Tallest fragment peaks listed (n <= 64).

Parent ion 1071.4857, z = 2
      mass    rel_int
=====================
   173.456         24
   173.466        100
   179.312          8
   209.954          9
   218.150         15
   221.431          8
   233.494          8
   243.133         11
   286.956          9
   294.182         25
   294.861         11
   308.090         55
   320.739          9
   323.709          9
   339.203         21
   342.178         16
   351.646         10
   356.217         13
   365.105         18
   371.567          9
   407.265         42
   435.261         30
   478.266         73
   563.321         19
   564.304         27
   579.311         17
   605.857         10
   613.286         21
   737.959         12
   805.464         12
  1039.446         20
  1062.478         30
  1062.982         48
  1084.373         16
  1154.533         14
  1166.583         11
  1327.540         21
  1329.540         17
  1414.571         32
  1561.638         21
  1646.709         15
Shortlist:
1. QPLLEFSGAC(cam)GGC(cam)GETPYAK (0.90)
Mass error: +0.5 ppm; Matched intensity: 44%; Bond coverage: 8 of 19; Observed mass: 2140.957 Da
Annotated peaks: {"218.15": "y2", "243.13": "internal LE", "339.20": "b3", "356.22": "internal LLE", "435.26": "b4-NH3", "478.27": "y4", "563.32": "b5-H2O", "564.30": "b5-NH3", "579.31": "y5", "1039.45": "y10", "1062.48": "precursor-H2O²⁺", "1062.98": "precursor-H2O²⁺+i", "1327.54": "y13", "1414.57": "y14", "1561.64": "y15"}

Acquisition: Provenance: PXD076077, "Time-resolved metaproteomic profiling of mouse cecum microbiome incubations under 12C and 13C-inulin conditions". Proteins were cut into peptides with trypsin. Spectra were acquired by HCD fragmentation; the instrument was Orbitrap Fusion.